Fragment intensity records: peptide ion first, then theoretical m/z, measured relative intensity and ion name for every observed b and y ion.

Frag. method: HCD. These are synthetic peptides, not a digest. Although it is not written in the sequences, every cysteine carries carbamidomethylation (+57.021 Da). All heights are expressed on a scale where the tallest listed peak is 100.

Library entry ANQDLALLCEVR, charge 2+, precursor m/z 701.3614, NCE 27
```
175.119:11.0 "y1+"
186.087:16.0 "b2+"
274.187:10.0 "y2+"
314.146:11.0 "b3+"
403.230:10.0 "y3+"
429.173:19.0 "b4+"
542.257:14.0 "b5+"
563.261:51.0 "y4+"
608.821:10.0 "y10++"
613.294:11.0 "b6+"
665.843:2.0 "y11++"
676.345:71.0 "y5+"
726.378:7.0 "b7+"
789.429:75.0 "y6+"
839.462:3.0 "b8+"
860.466:100.0 "y7+"
973.550:35.0 "y8+"
1088.577:44.0 "y9+"
1216.635:11.0 "y10+"
1227.604:1.0 "b11+"
```

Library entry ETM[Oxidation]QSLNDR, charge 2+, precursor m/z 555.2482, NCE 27
```
175.119:13.0 "y1+"
231.098:6.0 "b2+"
290.146:18.0 "y2+"
366.685:2.0 "y6++"
378.133:5.0 "b3+"
404.189:61.0 "y3+"
440.203:57.0 "y7++"
490.727:12.0 "y8++"
517.273:50.0 "y4+"
593.224:1.0 "b5+"
604.305:100.0 "y5+"
732.363:69.0 "y6+"
879.399:18.0 "y7+"
```

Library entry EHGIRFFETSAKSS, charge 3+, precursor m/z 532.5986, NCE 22
```
106.050:5.0 "y1+"
193.082:34.0 "y2+"
267.109:51.0 "b2+"
290.650:4.0 "y6++"
297.161:1.0 "b5++"
321.177:4.0 "y3+"
324.130:4.0 "b3+"
370.696:2.0 "b6++"
392.214:5.0 "y4+"
437.214:2.0 "b4+"
444.230:11.0 "b7++"
479.246:9.0 "y5+"
502.240:1.0 "y9++"
508.751:12.0 "b8++"
559.275:5.0 "b9++"
580.294:22.0 "y6+"
602.791:5.0 "b10++"
636.833:5.0 "y11++"
638.309:7.0 "b11++"
665.344:100.0 "y12++"
702.357:15.0 "b12++"
709.336:6.0 "y7+"
856.405:1.0 "y8+"
887.452:4.0 "b7+"
1275.612:3.0 "b11+"
```

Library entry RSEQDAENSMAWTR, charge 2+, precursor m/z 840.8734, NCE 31
```
175.119:40.0 "y1+"
373.183:20.0 "b3+"
616.269:100.0 "b5+"
865.398:20.0 "y7+"
1065.478:80.0 "y9+"
1219.501:40.0 "b11+"
```